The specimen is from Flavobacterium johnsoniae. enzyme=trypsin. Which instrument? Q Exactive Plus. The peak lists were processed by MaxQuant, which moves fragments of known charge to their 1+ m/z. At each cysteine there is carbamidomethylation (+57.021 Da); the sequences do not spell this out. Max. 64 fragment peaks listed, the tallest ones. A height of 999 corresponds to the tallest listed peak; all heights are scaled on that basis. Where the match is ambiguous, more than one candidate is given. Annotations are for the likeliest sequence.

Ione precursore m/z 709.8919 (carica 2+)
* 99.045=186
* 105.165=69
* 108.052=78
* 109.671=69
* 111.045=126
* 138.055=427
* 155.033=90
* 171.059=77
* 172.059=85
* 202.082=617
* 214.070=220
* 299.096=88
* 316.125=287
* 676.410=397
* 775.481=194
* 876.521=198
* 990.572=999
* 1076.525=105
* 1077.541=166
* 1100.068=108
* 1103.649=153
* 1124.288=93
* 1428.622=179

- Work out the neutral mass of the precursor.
  1417.769 Da, obtained as 2 × (m/z − 1.00728).

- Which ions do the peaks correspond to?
  676.41 y5 | 775.48 y6 | 876.52 y7 | 990.57 y8 | 1103.65 y9 | 202.08 b2 | 316.13 b3 | 299.10 b3-NH3

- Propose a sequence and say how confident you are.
    SNNLNTVIFQIR [0.99]

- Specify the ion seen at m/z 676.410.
  m/z 676.410 corresponds to y5, i.e. the last 5 residues (IFQIR), charge 1+.